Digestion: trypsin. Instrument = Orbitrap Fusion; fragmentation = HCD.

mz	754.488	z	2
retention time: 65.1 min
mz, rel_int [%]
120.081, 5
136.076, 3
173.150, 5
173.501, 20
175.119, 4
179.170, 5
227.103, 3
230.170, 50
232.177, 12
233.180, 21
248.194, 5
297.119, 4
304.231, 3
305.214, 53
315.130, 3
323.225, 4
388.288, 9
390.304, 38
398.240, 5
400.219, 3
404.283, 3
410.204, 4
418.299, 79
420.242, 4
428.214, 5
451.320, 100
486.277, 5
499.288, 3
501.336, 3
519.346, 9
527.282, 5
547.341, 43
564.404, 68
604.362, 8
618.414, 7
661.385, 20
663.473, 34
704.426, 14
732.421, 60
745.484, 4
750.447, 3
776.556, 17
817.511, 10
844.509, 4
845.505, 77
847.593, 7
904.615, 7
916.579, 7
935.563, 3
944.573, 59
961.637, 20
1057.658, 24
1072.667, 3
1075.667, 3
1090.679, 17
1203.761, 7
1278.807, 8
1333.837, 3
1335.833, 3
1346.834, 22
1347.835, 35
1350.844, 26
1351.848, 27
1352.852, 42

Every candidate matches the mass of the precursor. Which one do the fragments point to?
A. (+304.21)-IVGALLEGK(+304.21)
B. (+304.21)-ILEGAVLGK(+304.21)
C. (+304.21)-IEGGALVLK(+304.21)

C

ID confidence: very strong
Fragment assignments: 451.320 (y1); 564.404 (y2); 663.473 (y3); 776.556 (y4); 847.593 (y5); 904.615 (y6); 961.637 (y7); 1090.679 (y8); 418.299 (b1); 547.341 (b2); 604.362 (b3); 661.385 (b4); 732.421 (b5); 845.505 (b6); 944.573 (b7); 1057.658 (b8); 1072.667 (y8-H2O); 390.304 (a1); 519.346 (a2); 704.426 (a5); 817.511 (a6); 916.579 (a7); 745.484 (p-H2O^2+); 315.130 (int(EGGA)); 305.214 (tag ion)